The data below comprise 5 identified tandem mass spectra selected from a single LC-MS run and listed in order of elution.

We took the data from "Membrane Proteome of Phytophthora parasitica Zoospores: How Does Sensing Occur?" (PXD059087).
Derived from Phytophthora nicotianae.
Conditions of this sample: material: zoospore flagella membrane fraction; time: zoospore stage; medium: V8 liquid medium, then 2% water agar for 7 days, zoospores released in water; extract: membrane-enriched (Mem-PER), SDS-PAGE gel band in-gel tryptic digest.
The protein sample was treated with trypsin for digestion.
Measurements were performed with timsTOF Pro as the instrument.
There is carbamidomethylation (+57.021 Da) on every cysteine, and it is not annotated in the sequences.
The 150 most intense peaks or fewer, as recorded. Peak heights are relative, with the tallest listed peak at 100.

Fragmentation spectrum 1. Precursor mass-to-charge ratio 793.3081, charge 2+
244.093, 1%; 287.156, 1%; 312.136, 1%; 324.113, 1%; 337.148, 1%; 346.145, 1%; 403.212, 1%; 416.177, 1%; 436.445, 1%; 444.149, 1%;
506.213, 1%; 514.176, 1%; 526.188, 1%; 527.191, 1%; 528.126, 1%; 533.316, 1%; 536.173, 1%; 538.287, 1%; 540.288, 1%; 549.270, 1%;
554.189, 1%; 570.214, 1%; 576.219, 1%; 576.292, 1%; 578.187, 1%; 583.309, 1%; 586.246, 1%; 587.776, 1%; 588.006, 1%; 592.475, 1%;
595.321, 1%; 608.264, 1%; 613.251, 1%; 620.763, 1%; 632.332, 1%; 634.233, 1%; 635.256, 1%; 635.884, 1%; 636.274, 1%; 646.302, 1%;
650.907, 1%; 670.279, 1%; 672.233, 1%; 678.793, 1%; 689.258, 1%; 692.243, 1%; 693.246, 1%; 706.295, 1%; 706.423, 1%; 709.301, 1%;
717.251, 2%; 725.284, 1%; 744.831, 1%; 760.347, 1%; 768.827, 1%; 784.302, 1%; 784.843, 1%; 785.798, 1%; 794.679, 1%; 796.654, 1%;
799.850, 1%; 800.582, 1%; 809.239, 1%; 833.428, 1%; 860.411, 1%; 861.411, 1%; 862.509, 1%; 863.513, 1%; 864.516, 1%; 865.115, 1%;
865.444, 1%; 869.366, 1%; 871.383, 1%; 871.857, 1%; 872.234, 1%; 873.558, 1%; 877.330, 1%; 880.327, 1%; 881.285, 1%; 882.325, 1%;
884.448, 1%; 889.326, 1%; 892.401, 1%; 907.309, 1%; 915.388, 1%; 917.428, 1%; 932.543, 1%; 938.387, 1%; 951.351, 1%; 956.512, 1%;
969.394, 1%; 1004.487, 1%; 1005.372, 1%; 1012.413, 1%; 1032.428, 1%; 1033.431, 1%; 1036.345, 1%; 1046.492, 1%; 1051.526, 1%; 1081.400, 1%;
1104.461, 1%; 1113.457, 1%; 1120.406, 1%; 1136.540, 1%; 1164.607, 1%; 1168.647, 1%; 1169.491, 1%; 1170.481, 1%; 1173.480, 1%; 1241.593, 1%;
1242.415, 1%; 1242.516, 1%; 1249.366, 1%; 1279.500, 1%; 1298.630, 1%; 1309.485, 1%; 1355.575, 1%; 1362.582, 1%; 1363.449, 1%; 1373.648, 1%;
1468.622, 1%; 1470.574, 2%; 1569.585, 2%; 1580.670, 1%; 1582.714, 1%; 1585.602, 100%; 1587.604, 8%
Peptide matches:
1. DDDAHYYAECGNR 0.90
Calculated mass: 1584.5899 Da
Matched intensity: 76%
Stretches of unproven order: C10-R13
Peak identities:
y4: 506.213
b5-18: 536.173
b5: 554.189
y10^2: 620.763
y5: 635.256
a6: 689.258
y6: 706.295
b6: 717.251
precursor-18^2: 784.302
y7: 869.366
b7: 880.327
b8: 951.351
y8: 1032.428
y8 iso1: 1033.431
y9: 1169.491
y12: 1470.574
precursor: 1585.602

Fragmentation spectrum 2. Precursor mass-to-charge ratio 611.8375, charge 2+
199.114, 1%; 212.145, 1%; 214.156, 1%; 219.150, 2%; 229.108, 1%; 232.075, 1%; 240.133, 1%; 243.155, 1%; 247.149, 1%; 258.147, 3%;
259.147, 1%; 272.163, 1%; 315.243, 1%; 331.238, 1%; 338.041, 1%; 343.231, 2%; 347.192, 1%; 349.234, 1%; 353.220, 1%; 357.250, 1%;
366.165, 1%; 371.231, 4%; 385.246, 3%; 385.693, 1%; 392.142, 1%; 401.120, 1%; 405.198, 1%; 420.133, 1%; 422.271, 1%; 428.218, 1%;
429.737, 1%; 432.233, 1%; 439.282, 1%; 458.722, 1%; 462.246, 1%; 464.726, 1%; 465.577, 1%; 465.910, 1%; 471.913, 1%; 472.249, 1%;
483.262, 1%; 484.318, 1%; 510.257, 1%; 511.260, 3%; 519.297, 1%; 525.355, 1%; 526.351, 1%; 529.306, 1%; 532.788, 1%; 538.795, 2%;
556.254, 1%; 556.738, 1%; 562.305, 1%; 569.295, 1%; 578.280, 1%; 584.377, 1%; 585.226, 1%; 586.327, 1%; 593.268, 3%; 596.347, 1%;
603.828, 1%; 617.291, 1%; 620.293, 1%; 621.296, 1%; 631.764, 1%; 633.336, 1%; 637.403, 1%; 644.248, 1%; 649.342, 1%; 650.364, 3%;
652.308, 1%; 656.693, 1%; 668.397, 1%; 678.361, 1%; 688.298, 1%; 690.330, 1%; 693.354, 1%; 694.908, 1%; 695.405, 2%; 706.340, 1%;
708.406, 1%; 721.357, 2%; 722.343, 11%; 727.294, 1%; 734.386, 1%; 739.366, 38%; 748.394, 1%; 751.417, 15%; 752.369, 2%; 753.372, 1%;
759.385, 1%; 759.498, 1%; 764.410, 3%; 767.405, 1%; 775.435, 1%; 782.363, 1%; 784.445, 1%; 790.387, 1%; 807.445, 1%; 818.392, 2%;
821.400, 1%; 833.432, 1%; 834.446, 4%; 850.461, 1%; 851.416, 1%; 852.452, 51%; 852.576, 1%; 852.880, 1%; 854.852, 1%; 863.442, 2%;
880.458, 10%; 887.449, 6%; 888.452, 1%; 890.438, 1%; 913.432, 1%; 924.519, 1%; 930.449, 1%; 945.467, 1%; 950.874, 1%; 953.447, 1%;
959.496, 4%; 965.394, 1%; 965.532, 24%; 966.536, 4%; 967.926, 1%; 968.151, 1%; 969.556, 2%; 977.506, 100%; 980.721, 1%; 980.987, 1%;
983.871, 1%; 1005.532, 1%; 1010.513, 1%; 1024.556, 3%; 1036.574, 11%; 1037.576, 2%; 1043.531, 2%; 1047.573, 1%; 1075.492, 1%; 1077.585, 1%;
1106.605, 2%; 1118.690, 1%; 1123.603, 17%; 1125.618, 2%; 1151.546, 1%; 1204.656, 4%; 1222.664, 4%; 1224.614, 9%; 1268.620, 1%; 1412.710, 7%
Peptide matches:
1. VSALLQTYEAK 0.99
Calculated mass: 1221.6605 Da
Matched intensity: 40%
Stretches of unproven order: Q6-T7, A10-K11
Peak identities:
b3-18: 240.133
b3: 258.147
internal SAL: 272.163
y3: 347.192
b4-18: 353.220
b4: 371.231
internal SALL: 385.246
b5: 484.318
y4: 510.257
y10^2: 562.305
b7-18: 695.405
y6-18: 721.357
y6-17: 722.343
y6: 739.366
y7-18: 834.446
y7: 852.452
y8: 965.532
y8 iso1: 966.536
b9: 1005.532
y9: 1036.574
y9 iso1: 1037.576
y10: 1123.603

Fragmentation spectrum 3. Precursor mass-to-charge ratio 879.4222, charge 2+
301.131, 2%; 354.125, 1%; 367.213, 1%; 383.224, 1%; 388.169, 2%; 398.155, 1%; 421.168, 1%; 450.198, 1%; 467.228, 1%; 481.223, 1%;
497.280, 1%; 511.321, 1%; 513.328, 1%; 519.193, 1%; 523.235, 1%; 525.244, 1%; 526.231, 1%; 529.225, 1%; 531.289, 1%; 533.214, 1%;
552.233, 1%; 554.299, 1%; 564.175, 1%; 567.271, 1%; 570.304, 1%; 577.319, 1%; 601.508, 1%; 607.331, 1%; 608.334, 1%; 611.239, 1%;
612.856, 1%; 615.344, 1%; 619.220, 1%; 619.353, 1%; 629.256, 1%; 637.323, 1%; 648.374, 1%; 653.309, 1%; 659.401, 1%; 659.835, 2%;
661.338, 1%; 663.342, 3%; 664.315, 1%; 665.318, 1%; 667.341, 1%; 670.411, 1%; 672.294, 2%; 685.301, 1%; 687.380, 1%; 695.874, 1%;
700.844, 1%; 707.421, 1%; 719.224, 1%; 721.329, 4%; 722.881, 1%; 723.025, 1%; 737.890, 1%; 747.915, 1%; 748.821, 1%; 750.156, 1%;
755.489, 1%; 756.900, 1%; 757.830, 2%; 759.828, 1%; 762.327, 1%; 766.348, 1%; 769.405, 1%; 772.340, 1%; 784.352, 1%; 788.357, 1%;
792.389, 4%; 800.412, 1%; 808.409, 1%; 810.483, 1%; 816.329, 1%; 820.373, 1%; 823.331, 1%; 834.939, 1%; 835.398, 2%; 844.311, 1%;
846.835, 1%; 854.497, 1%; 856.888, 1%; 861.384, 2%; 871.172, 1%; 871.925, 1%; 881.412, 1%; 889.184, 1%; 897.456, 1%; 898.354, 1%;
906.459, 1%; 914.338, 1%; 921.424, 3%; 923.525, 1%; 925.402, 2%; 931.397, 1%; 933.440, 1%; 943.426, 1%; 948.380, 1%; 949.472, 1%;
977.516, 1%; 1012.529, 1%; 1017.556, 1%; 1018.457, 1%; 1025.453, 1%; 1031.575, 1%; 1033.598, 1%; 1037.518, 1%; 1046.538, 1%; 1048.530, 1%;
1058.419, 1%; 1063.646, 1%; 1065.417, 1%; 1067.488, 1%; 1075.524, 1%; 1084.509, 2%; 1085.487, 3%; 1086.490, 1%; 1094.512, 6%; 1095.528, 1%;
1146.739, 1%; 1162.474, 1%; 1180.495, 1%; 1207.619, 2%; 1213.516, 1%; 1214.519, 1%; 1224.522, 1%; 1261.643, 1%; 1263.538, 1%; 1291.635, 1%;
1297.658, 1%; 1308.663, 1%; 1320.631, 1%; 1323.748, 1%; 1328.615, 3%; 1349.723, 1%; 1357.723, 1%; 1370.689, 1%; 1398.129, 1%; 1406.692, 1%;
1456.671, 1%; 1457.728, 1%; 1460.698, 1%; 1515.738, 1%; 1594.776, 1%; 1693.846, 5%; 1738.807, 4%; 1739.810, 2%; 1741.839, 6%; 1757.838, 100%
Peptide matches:
1. YHSYLGNIM(ox)PVYER 0.90
Calculated mass: 1756.8243 Da
Matched intensity: 52%
Stretches of unproven order: N7-M9, P10-V11, Y12-R14
Peak identities:
b2: 301.131
b3: 388.169
y3-17: 450.198
y3: 467.228
b4-18: 533.214
y5: 663.342
b5: 664.315
b5 iso1: 665.318
b6: 721.329
y6-18: 792.389
y7-17: 906.459
y8: 1037.518
y9: 1094.512
y10: 1207.619
b11: 1291.635
y11: 1370.689
y12: 1457.728
y13: 1594.776
precursor: 1757.838

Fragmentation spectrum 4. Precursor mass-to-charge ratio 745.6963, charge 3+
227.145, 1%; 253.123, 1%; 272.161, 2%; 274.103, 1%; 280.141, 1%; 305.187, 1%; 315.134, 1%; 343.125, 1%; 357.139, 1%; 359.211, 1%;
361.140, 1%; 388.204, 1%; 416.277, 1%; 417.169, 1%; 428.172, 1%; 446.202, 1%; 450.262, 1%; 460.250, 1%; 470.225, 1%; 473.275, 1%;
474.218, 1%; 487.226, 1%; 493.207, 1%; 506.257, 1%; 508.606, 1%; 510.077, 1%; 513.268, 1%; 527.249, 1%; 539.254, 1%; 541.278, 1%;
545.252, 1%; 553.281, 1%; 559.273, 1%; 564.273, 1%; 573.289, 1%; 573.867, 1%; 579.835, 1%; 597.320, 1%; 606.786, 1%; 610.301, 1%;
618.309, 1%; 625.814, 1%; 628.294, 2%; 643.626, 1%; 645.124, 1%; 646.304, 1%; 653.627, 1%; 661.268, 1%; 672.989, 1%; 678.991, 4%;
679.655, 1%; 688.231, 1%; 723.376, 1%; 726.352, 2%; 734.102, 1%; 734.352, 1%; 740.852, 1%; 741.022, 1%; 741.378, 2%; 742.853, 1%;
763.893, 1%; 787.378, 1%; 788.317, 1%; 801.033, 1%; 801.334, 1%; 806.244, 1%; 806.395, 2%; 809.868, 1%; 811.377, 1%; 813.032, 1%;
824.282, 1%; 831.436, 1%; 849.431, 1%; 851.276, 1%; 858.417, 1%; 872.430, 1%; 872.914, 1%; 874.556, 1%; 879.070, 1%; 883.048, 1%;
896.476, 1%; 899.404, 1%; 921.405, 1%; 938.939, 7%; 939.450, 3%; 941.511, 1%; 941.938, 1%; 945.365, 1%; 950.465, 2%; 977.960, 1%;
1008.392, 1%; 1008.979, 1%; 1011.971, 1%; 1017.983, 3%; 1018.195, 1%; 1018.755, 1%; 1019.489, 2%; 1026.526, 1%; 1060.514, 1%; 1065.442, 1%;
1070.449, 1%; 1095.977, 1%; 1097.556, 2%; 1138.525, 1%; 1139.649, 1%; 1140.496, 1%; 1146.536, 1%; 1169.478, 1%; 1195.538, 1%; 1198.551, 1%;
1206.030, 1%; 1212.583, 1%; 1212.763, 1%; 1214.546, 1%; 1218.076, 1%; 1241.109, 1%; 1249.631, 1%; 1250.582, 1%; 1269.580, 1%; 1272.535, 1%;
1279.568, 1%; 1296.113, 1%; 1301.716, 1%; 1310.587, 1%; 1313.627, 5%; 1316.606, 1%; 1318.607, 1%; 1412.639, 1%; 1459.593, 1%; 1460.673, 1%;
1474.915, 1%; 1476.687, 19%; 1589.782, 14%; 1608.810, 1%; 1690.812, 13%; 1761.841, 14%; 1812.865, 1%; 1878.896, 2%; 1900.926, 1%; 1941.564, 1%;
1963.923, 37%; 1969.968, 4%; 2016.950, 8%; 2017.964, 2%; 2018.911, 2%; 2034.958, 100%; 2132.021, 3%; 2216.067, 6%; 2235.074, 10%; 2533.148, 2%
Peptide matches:
1. SIASDATLYTDSNGLEFM(ox)KR 0.99
Calculated mass: 2234.0525 Da
Matched intensity: 75%
Stretches of unproven order: S1-I2, S12-N13, G14-L15, F17-R20
Peak identities:
b3: 272.161
internal ASD: 274.103
b5: 474.218
b6-18: 527.249
b6: 545.252
y4: 597.320
y10^2: 606.786
a7: 618.309
b7-18: 628.294
b7: 646.304
y18^3: 678.991
y5: 726.352
b8-18: 741.378
y15-18^2: 872.430
y15-17^2: 872.914
y7: 896.476
y16^2: 938.939
y18-18^2: 1008.979
y18^2: 1017.983
y9: 1097.556
b11: 1138.525
y10-17: 1195.538
y10: 1212.583
y11-64: 1249.631
y11: 1313.627
y12: 1476.687
y13: 1589.782
y14: 1690.812
y15: 1761.841
y17: 1963.923
y18-18: 2016.950
y18-18 iso1: 2017.964
y18: 2034.958
precursor: 2235.074

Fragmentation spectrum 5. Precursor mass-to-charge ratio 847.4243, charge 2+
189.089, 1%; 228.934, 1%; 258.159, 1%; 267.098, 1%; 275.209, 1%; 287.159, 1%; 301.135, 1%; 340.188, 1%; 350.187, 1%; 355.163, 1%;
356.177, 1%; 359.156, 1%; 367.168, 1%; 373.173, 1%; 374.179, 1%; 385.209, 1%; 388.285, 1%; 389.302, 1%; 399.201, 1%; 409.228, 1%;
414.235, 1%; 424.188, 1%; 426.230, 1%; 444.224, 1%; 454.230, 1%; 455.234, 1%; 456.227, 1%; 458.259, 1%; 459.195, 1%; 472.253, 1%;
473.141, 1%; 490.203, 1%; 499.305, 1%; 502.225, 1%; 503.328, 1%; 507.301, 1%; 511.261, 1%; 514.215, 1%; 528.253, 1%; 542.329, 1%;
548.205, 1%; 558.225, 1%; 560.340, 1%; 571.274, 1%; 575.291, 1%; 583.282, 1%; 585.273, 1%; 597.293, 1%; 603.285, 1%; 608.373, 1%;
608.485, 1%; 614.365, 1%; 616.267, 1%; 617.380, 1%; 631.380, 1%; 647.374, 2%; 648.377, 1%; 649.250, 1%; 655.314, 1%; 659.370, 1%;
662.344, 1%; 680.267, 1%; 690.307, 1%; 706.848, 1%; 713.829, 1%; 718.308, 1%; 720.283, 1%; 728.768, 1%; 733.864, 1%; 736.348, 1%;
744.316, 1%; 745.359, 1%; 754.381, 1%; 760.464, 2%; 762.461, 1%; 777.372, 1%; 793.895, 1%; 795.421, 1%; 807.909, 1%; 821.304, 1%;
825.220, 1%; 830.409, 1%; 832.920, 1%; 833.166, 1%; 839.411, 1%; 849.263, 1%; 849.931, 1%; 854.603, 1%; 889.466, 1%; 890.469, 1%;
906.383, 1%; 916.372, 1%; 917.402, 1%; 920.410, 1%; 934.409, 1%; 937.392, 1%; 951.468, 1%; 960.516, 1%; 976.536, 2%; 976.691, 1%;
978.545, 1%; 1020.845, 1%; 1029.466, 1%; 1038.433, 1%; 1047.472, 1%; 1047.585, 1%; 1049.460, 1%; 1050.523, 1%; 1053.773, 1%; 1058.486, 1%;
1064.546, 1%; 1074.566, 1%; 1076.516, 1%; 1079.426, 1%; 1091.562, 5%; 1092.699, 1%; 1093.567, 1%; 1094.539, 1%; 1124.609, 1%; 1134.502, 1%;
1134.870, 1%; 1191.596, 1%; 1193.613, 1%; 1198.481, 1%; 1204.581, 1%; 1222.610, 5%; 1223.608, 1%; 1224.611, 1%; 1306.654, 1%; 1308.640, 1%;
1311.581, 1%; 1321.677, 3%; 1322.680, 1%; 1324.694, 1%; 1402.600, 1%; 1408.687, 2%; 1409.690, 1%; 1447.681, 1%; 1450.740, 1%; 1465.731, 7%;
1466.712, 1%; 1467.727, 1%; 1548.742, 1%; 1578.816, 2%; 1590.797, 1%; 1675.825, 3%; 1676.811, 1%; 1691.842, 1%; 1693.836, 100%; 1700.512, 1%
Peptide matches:
1. DLGSVMDSELSGDLKK 0.99
Calculated mass: 1692.8240 Da
Matched intensity: 84%
Stretches of unproven order: S8-E9, D13-L14
Peak identities:
y2: 275.209
b4-18: 355.163
b4: 373.173
b4 iso1: 374.179
internal GDLK: 414.235
b5-18: 454.230
b5-18 iso1: 455.234
y4: 503.328
y5-18: 542.329
y5: 560.340
a6: 575.291
b6-18: 585.273
b6: 603.285
y6: 647.374
y6 iso1: 648.377
b7: 718.308
y7: 760.464
b9-18: 916.372
y9: 976.536
b10-18: 1029.466
b10: 1047.472
y10: 1091.562
b11: 1134.502
y11-18: 1204.581
y11: 1222.610
y11 iso1: 1223.608
y11 iso2: 1224.611
y12: 1321.677
y12 iso1: 1322.680
y13: 1408.687
y13 iso1: 1409.690
y14: 1465.731
y15: 1578.816
precursor: 1693.836